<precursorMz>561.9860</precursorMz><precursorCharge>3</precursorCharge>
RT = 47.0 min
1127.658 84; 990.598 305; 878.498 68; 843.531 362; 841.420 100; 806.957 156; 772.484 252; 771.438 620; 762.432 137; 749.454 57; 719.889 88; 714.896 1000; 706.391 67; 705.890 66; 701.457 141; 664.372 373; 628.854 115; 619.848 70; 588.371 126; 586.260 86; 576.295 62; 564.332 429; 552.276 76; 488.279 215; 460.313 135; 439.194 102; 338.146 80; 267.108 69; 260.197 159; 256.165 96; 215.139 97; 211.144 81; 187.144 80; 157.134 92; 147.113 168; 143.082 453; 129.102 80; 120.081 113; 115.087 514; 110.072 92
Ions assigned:
y13(2+)	714.896
y14(2+)	771.438
a2	115.087
b2	143.082
y10(2+)	564.332
y12(2+)	664.372
y8	843.531
y9	990.598
y1	147.113
y2	260.197
y15(2+)	806.957
y6	701.457
y14-H2O(2+)	762.432
y4	460.313
y5	588.371
y11(2+)	628.854
immonium F	120.081
internal TAEH	439.194
b8	841.420
internal LT	215.139
b3	256.165
immonium H	110.072
y10	1127.658
y1-H2O	129.102
internal AEH	338.146
y3(2+)	187.144
y11-H2O(2+)	619.848
internal EH	267.108
y13-H2O(2+)+i	706.391
y13-H2O(2+)	705.890
Candidate peptides:
#1 AALTAEHFAALQSLLK, probability 0.99
PTMs: none; Formula: C77H126N20O22; Theoretical neutral mass: 1682.9356 Da; Precursor error: +0.4 ppm; Neutral mass: 1682.936 Da; Stretches of unproven order: none

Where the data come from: Sample details: run type: standard. Acquired with HCD fragmentation. The sample consists of synthetic peptides.